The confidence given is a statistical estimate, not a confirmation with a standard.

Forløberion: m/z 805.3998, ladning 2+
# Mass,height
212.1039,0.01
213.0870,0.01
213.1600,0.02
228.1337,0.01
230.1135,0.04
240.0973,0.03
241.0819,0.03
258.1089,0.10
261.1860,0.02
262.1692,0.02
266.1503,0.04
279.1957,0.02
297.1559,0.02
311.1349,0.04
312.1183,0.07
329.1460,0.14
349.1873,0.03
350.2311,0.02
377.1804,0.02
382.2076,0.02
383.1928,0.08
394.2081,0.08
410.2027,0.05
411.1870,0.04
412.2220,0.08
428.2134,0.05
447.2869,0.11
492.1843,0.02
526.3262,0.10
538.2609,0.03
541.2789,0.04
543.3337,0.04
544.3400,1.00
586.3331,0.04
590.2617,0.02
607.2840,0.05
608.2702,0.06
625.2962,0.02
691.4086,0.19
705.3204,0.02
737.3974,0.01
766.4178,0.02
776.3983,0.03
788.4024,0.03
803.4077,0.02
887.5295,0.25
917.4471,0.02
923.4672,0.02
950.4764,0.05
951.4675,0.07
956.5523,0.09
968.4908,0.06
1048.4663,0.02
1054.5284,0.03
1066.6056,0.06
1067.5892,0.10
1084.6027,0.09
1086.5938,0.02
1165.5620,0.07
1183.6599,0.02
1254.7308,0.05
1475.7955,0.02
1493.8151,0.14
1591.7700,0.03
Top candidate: QEAVQS[Phospho]PVFPPAQK[Label:2H(4)] (confidence 99%)
Modified residues: phosphorylation on S6 and a SILAC label on K14; Formula: C69H105[2H]4N18O24P; Precursor mass error: -0.0 ppm; Intensity explained: 67%; Protein: B-cell linker protein (BLNK, Q8WV28); Residues: 288-301; Neutral mass: 1608.785 Da
Interpreted peaks:
- internal VQ, 228.13
- a2, 230.11
- b2-H2O, 240.10
- b2-NH3, 241.08
- b2, 258.11
- y2-H2O, 261.19
- y2-NH3, 262.17
- internal PPA, 266.15
- y2, 279.20
- internal PAQ, 297.16
- b3-H2O, 311.13
- b3-NH3, 312.12
- b3, 329.15
- y3, 350.23
- internal PPAQ, 394.21
- b4-H2O, 410.20
- b4-NH3, 411.19
- b4, 428.21
- y4, 447.29
- internal VQS[Phospho]P, 492.18
- b5-H2O, 538.26
- y5, 544.34
- b6-H3PO4, 625.30
- y6, 691.41
- y8, 887.53
- y9-H3PO4, 956.55
- b9-H3PO4, 968.49
- y9, 1054.53
- y10-H3PO4, 1084.60
- y10-NH3, 1165.56

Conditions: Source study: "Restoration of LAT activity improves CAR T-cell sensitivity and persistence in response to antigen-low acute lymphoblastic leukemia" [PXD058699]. Species sampled: Homo sapiens. Protease used: trypsin. What were the spectra measured on? Q Exactive HF-X. These are deconvoluted peaks, so an ion of higher charge, the precursor included, can appear at its 1+ m/z.